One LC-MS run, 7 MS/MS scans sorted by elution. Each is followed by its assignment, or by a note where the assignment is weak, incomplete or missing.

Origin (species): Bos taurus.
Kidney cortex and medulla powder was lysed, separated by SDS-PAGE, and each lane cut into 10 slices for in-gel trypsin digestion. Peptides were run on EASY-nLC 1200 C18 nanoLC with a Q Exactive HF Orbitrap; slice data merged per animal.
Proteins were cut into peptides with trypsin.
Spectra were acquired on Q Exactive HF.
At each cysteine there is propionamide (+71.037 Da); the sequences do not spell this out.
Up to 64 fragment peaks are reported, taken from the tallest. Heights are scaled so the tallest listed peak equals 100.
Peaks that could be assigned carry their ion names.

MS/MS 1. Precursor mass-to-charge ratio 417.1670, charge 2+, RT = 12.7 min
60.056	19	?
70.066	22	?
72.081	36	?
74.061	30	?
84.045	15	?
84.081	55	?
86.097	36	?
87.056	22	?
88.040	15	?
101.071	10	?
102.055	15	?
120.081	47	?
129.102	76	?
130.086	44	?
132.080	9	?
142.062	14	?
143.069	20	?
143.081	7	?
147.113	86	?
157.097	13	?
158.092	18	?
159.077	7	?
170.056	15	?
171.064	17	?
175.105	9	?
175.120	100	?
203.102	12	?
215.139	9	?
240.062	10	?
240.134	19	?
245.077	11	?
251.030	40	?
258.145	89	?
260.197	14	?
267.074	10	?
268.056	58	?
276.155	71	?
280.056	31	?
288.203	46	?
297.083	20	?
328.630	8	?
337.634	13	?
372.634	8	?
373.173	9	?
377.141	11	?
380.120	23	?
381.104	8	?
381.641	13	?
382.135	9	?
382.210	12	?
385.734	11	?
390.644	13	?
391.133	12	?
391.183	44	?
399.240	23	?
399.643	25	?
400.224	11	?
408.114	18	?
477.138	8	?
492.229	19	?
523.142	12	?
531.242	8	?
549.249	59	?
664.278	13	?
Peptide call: none found

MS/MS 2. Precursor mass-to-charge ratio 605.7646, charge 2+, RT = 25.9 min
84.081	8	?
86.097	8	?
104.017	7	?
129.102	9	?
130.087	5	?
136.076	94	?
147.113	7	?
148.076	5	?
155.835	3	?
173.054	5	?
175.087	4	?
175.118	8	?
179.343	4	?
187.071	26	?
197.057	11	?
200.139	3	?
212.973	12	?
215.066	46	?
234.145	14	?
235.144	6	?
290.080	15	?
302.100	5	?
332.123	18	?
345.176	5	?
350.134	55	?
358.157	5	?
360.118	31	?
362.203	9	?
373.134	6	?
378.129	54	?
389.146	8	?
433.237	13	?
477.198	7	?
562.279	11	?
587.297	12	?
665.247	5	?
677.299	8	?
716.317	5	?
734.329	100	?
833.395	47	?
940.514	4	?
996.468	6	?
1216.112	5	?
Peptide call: not identified

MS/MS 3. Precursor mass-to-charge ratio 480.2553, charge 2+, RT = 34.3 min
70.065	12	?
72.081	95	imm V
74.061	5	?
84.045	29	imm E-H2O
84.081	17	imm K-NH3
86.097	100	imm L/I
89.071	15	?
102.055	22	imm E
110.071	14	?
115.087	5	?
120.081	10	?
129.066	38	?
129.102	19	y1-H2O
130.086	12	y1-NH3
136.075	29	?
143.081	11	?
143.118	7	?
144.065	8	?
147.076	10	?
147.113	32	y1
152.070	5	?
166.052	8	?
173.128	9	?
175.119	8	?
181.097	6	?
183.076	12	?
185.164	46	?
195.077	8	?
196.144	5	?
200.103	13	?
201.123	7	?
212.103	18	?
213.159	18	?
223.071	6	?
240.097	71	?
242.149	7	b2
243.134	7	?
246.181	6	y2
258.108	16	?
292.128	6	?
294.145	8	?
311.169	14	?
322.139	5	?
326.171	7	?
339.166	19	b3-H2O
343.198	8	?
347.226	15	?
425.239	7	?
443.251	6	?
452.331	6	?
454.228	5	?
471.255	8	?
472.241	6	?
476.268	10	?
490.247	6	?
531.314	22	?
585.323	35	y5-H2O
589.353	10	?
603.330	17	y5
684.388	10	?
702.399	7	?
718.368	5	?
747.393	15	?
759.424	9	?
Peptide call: LQDVEEVK - 0.35; IQDLIDDK - 0.15; something unlisted - 0.50

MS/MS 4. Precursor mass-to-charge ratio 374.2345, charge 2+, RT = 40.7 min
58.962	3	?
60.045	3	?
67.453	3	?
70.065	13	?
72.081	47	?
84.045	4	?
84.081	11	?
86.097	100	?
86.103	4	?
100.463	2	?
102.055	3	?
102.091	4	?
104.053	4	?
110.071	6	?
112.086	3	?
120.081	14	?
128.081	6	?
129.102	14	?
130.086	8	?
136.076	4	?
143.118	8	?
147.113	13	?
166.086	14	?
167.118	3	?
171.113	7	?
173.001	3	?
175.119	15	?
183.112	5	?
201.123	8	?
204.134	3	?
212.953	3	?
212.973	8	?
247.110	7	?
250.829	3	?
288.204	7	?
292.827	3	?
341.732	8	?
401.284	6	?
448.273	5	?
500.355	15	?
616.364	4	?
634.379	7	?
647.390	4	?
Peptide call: none found

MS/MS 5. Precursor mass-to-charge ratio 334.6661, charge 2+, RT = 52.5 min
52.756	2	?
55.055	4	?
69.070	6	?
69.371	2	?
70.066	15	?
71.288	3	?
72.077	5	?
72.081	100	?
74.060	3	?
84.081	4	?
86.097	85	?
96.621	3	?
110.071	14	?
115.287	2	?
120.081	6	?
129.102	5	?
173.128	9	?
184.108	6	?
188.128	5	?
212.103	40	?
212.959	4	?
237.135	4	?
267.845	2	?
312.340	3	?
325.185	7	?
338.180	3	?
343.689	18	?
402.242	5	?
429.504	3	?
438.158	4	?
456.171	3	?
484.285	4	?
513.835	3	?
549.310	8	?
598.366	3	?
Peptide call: no peptide assigned

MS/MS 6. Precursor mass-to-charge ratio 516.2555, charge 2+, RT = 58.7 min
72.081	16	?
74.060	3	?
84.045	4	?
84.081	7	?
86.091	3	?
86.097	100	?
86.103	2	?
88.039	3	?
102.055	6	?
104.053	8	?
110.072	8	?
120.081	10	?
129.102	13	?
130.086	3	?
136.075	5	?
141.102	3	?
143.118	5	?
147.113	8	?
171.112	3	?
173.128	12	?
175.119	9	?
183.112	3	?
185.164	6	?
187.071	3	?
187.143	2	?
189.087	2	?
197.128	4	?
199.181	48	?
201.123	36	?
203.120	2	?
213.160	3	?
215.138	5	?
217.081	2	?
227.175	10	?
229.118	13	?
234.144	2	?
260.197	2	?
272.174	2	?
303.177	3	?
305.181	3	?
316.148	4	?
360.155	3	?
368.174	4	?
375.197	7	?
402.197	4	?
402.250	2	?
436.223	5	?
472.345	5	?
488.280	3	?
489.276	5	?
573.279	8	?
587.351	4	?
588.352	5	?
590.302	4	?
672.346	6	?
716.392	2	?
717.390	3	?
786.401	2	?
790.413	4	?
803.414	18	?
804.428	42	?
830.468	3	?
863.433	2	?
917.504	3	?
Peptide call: no peptide assigned

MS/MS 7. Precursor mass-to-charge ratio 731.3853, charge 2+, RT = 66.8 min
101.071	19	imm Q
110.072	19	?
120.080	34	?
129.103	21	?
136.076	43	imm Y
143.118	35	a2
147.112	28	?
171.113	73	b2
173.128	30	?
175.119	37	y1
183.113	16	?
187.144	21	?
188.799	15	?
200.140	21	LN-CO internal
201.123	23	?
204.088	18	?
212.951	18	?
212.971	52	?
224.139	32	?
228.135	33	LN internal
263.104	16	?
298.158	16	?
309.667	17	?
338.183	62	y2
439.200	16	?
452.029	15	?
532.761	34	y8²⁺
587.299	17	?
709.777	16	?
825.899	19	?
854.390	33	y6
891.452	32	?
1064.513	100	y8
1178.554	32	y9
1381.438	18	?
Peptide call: AVLNPLCQVDYR - 0.70; something unlisted - 0.30